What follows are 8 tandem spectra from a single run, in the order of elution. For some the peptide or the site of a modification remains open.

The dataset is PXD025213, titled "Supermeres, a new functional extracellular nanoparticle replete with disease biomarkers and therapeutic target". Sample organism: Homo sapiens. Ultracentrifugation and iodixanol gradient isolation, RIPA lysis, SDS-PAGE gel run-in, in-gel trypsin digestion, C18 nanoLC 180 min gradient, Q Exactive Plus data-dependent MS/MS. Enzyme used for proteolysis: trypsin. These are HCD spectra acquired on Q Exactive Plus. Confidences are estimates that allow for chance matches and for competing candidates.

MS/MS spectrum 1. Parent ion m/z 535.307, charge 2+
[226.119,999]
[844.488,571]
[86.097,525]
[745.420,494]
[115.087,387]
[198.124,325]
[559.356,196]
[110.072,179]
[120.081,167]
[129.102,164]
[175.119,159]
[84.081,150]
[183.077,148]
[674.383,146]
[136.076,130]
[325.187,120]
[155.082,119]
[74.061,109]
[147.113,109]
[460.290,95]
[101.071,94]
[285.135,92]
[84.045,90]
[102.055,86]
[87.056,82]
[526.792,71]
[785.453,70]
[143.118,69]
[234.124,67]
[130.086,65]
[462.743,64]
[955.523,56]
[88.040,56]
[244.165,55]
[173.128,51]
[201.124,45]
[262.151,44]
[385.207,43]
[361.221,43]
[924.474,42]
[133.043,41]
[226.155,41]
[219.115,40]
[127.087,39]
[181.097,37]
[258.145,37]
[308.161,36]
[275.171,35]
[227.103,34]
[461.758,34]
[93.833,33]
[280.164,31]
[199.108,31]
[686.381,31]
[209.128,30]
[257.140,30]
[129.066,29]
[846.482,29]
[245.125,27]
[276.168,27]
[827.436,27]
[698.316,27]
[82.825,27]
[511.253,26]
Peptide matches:
  (+26)-AQVADVVVSR (confidence 0.85)
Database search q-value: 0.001
Assigned peaks: 84.045 = immonium Q-NH3; 88.040 = immonium D; 101.071 = immonium Q; 175.119 = y1; 198.124 = a2; 226.119 = b2; 245.125 = y2-NH3; 262.151 = y2; 308.161 = b3-NH3; 325.187 = b3; 361.221 = y3; 385.207 = VADV internal; 460.290 = y4; 511.253 = b5; 526.792 = parent-NH3++; 559.356 = y5; 674.383 = y6; 745.420 = y7; 844.488 = y8; 955.523 = y9-NH3

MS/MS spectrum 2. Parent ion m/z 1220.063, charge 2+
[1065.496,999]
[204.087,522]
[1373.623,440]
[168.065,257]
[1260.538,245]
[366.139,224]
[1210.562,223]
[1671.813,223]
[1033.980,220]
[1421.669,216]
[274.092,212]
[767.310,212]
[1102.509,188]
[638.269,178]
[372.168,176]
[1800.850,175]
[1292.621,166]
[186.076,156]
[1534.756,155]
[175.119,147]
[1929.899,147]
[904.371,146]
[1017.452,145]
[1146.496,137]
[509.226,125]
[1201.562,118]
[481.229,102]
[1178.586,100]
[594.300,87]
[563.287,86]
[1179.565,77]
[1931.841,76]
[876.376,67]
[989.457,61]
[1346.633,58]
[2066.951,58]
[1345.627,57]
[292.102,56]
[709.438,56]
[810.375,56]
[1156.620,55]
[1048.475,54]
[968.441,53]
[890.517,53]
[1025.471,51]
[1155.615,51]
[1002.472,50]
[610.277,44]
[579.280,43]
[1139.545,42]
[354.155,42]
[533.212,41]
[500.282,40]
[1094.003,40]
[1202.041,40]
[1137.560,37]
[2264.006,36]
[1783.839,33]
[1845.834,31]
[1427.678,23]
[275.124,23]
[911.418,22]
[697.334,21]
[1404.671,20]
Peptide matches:
  SFHHEEHLENIPGTSENSAFR with an M+1 precursor (confidence 0.99)
Formula: C105H152N32O36
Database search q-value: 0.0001
Assigned peaks: 175.119 = y1; 275.124 = HH internal; 354.155 = b3-H2O; 372.168 = b3; 481.229 = a4; 509.226 = b4; 533.212 = HHEE internal; 594.300 = y5; 610.277 = a5; 638.269 = b5; 767.310 = b6; 810.375 = y7; 876.376 = a7; 904.371 = b7; 911.418 = y8; 968.441 = y9; 989.457 = a8; 1017.452 = b8; 1025.471 = y18-NH3++; 1033.980 = y18++; 1048.475 = y10-NH3; 1065.496 = y10; 1094.003 = y19-NH3++; 1102.509 = y19++; 1146.496 = b9; 1178.586 = y11; 1210.562 = parent-H2O++; 1260.538 = b10; 1292.621 = y12; 1345.627 = a11; 1346.633 = a11 isotope; 1373.623 = b11; 1421.669 = y13; 1534.756 = y14; 1671.813 = y15; 1783.839 = y16-NH3; 1800.850 = y16; 1929.899 = y17; 2066.951 = y18; 2264.006 = b20

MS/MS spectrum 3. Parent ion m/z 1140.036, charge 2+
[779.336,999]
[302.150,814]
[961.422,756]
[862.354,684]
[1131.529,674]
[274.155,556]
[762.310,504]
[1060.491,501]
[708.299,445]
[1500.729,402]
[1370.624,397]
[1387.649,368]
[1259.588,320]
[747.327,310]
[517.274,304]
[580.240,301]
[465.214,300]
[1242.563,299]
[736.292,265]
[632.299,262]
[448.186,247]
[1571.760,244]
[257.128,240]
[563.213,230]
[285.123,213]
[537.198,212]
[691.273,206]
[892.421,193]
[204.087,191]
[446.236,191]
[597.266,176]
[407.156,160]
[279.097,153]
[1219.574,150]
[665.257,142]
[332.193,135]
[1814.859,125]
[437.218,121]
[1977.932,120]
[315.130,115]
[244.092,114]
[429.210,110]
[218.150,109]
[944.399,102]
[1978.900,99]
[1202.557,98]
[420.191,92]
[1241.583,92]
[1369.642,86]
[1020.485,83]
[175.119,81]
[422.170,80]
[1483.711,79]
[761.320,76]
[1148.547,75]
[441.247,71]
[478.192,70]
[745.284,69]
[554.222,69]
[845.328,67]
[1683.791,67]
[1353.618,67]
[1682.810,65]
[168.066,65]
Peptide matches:
  (+26)-QFYDQALQQAVVDDDANNAK (confidence 0.65)
Assigned peaks: 218.150 = y2; 244.092 = DQ internal; 274.155 = a2; 279.097 = YD internal; 285.123 = b2-NH3; 302.150 = b2; 315.130 = DQA internal; 332.193 = y3; 407.156 = YDQ internal; 429.210 = y4-NH3; 437.218 = a3; 441.247 = QALQ internal; 446.236 = y4; 448.186 = b3-NH3; 465.214 = b3; 478.192 = YDQA internal; 517.274 = y5; 554.222 = FYDQ internal; 563.213 = b4-NH3; 580.240 = b4; 632.299 = y6; 691.273 = b5-NH3; 708.299 = b5; 747.327 = y7; 761.320 = b6-H2O; 762.310 = b6-NH3; 779.336 = b6; 845.328 = y8-NH3; 862.354 = y8; 892.421 = b7; 944.399 = y9-NH3; 961.422 = y9; 1020.485 = b8; 1060.491 = y10; 1131.529 = y11; 1148.547 = b9; 1202.557 = b10-NH3; 1219.574 = b10; 1241.583 = y12-H2O; 1242.563 = y12-NH3; 1259.588 = y12; 1369.642 = y13-H2O; 1370.624 = y13-NH3; 1387.649 = y13; 1483.711 = y14-NH3; 1500.729 = y14; 1571.760 = y15; 1682.810 = y16-NH3; 1814.859 = y17; 1977.932 = y18

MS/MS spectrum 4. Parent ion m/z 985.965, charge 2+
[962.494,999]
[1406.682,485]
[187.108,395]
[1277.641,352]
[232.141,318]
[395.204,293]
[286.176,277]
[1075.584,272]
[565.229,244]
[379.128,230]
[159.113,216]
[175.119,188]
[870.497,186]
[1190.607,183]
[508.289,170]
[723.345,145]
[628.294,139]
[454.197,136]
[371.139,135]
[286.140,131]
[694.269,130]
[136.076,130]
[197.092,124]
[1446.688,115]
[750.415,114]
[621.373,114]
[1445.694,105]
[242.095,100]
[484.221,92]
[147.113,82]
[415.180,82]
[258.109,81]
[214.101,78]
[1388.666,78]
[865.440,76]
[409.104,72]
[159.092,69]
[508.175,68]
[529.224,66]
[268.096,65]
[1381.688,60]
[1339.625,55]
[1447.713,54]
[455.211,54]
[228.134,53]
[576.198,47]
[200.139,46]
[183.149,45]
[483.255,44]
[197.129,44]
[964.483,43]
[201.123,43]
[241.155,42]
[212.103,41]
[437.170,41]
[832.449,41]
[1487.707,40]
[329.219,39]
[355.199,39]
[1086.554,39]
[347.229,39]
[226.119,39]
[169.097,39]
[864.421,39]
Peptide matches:
  SVVC(triox)QESDLPDELLYGR (confidence 0.90)
Formula: C82H131N21O33S
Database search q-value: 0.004
Assigned peaks: 136.076 = immonium Y; 159.113 = a2; 169.097 = b2-H2O; 175.119 = y1; 187.108 = b2; 232.141 = y2; 258.109 = QE internal; 286.176 = b3; 379.128 = VC(triox)Q internal; 395.204 = y3; 409.104 = C(triox)QE internal; 437.170 = b4; 455.211 = LPDE internal; 508.175 = VC(triox)QE internal; 508.289 = y4; 565.229 = b5; 621.373 = y5; 694.269 = b6; 750.415 = y6; 865.440 = y7; 962.494 = y8; 1075.584 = y9; 1190.607 = y10; 1277.641 = y11; 1388.666 = y12-H2O; 1406.682 = y12

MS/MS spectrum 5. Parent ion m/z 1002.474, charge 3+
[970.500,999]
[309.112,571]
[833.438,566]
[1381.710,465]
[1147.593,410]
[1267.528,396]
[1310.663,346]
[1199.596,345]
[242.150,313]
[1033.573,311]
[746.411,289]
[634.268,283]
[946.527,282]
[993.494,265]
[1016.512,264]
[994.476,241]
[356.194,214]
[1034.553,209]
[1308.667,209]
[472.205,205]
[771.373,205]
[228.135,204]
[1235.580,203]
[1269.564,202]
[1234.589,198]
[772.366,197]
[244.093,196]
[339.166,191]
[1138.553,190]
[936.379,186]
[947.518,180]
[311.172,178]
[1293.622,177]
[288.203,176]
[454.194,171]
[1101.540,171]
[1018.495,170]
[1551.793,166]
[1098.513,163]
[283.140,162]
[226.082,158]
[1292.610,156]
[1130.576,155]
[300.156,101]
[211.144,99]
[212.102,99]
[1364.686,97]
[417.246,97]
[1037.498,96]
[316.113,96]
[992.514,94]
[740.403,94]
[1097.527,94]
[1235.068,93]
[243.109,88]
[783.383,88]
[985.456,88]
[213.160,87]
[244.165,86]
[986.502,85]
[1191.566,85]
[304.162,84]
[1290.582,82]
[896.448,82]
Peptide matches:
  ENIDIEAFDN(deam)EYGIAYNSLSSEILER (confidence 0.60)
  ENIDIEAFDNEYGIAYNSLSSEILER with an M+1 precursor (confidence 0.30)
Assigned peaks, assuming the first: 226.082 = b2-H2O; 242.150 = GIA internal; 244.093 = b2; 304.162 = y2; 339.166 = b3-H2O; 417.246 = y3; 454.194 = b4-H2O; 472.205 = b4; 746.411 = y6; 833.438 = y7; 946.527 = y8; 1016.512 = y9-NH3; 1033.573 = y9; 1037.498 = y18++; 1130.576 = y10-NH3; 1147.593 = y10; 1293.622 = y11-NH3; 1310.663 = y11; 1364.686 = y12-NH3; 1381.710 = y12; 1551.793 = y14

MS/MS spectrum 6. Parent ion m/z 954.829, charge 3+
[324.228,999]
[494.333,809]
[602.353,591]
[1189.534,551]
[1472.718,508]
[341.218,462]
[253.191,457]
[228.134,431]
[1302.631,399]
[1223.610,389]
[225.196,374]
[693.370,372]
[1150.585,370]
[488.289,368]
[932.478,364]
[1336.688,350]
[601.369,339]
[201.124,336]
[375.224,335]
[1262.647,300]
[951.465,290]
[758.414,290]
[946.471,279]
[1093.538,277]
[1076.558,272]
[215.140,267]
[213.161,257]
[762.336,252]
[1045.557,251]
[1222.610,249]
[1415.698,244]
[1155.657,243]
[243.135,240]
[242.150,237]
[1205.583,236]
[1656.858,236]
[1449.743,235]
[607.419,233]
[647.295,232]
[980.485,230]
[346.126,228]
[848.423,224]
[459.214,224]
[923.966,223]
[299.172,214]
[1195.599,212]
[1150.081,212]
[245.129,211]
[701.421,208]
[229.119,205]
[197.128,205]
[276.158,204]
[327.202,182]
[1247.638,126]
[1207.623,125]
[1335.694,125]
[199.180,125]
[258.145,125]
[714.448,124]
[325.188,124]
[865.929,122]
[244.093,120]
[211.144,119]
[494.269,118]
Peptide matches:
  LVQFLLMNPANDGGQWDM(ox)LVNIVEK with an M+2 precursor (confidence 0.90)
  LVQFLLMN(deam)PANDGGQWDM(ox)LVNIVEK with an M+1 precursor (confidence 0.05)
Formula: C128H202N32O38S2
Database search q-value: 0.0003
Assigned peaks, assuming the first: 213.161 = b2; 258.145 = y2-H2O; 276.158 = y2; 327.202 = LVN internal; 341.218 = b3; 375.224 = y3; 488.289 = b4; 601.369 = b5; 602.353 = y5; 701.421 = y6; 714.448 = b6; 951.465 = y17++; 1076.558 = y9; 1262.647 = y10

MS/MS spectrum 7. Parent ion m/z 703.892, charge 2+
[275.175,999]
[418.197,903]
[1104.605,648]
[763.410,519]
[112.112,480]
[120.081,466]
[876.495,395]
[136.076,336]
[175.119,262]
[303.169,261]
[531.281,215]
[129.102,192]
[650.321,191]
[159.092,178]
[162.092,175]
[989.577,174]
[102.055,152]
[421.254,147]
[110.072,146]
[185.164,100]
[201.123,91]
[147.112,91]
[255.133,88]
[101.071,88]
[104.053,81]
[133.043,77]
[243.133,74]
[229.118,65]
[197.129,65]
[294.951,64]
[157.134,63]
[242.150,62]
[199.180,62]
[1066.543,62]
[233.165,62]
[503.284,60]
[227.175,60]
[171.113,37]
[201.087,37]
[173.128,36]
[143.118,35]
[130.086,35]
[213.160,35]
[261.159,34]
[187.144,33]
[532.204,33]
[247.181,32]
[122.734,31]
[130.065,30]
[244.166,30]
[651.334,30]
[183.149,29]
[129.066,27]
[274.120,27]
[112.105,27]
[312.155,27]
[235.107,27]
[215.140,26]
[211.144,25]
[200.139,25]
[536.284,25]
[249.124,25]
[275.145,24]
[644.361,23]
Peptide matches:
  (+26)-YLDLILNDFVR (confidence 0.85)
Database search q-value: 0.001
Assigned peaks: 120.081 = immonium F; 136.076 = immonium Y; 162.092 = a1; 175.119 = y1; 199.180 = LI-CO internal; 201.123 = LD-CO internal; 227.175 = LI internal; 229.118 = LD internal; 275.175 = a2; 303.169 = b2; 418.197 = b3; 421.254 = y3; 503.284 = a4; 531.281 = b4; 536.284 = y4; 644.361 = b5; 650.321 = y5; 763.410 = y6; 876.495 = y7; 989.577 = y8; 1104.605 = y9

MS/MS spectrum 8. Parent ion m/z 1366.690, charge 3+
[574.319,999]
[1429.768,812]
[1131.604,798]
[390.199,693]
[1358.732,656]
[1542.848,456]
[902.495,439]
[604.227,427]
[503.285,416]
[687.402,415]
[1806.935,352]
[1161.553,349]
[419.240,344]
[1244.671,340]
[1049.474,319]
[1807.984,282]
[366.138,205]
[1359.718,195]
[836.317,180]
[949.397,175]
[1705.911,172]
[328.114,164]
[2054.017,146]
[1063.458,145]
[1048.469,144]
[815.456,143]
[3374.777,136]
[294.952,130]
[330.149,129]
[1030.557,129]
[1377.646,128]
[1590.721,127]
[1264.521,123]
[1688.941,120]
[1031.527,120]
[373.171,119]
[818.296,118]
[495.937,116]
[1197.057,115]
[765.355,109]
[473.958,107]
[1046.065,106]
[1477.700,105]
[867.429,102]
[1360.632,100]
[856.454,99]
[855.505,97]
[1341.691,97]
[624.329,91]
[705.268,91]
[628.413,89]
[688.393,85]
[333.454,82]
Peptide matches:
  IVPDDFETMLNSN(deam)INDLLM(ox)VTYLANLTQSQIALNEK (confidence 0.25)
  IVPDDFETMLN(deam)SNINDLLM(ox)VTYLANLTQSQIALNEK (confidence 0.25)
  IVPDDFETMLNSNINDLLM(ox)VTYLANLTQSQIALNEK with an M+1 precursor (confidence 0.20)
  IVPDDFETMLNSNIN(deam)DLLM(ox)VTYLANLTQSQIALNEK (confidence 0.15)
Assigned peaks, assuming the first: 328.114 = PDD internal; 373.171 = y3-NH3; 390.199 = y3; 503.285 = y4; 574.319 = y5; 604.227 = PDDFE internal; 687.402 = y6; 815.456 = y7; 902.495 = y8; 1030.557 = y9; 1048.469 = b9; 1131.604 = y10; 1161.553 = b10; 1244.671 = y11; 1341.691 = y12-NH3; 1358.732 = y12; 1359.718 = y24-H2O++; 1429.768 = y13; 1542.848 = y14; 1590.721 = b14; 1705.911 = y15